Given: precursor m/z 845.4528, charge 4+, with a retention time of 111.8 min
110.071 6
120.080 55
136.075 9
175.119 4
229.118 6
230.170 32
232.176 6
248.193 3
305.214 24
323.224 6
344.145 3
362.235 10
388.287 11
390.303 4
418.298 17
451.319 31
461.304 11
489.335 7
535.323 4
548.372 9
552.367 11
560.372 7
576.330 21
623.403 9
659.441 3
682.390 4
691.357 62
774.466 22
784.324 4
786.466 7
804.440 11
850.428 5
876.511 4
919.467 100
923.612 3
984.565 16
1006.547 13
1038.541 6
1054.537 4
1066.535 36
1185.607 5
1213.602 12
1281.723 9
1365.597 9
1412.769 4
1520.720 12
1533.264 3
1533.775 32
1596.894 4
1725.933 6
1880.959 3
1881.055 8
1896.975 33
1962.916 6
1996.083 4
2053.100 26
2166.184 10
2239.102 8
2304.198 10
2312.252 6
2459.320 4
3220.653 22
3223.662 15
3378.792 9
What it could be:
1. [TMTpro]-GVDDLDFFIGDEAIEK[TMTpro]PTYATK[TMTpro], carrying a sodium ion in place of a proton (+21.982 Da) at an undetermined site: fairly high
From protein: Actin-related protein 3 (Actr3, Q99JY9)
Peak assignments:
110.071 6 unknown
120.080 55 imm. F
136.075 9 imm. Y
175.119 4 unknown
229.118 6 internal DL
230.170 32 unknown
232.176 6 unknown
248.193 3 unknown
305.214 24 cleaved tag
323.224 6 unknown
344.145 3 internal DDL
362.235 10 b1
388.287 11 unknown
390.303 4 unknown
418.298 17 unknown
451.319 31 y1
461.304 11 b2
489.335 7 unknown
535.323 4 unknown
548.372 9 unknown
552.367 11 y2
560.372 7 unknown
576.330 21 b3
623.403 9 y3
659.441 3 unknown
682.390 4 unknown
691.357 62 b4
774.466 22 unknown
784.324 4 unknown
786.466 7 y4
804.440 11 b5
850.428 5 unknown
876.511 4 unknown
919.467 100 b6
923.612 3 unknown
984.565 16 y6
1006.547 13 unknown
1038.541 6 a7
1054.537 4 unknown
1066.535 36 b7
1185.607 5 a8
1213.602 12 b8
1281.723 9 unknown
1365.597 9 unknown
1412.769 4 unknown
1520.720 12 unknown
1533.264 3 unknown
1533.775 32 unknown
1596.894 4 unknown
1725.933 6 unknown
1880.959 3 unknown
1881.055 8 y11
1896.975 33 unknown
1962.916 6 b15
1996.083 4 y12
2053.100 26 y13
2166.184 10 y14
2239.102 8 unknown
2304.198 10 unknown
2312.252 6 unknown
2459.320 4 unknown
3220.653 22 unknown
3223.662 15 unknown
3378.792 9 precursor

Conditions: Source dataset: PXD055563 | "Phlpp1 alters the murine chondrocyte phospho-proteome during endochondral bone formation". Sample species: Mus musculus. Experimental condition: material: chondrocytes; extract: total protein (unenriched); fraction: 01. Proteins were cut into peptides with trypsin. Spectra from Orbitrap Fusion Lumos.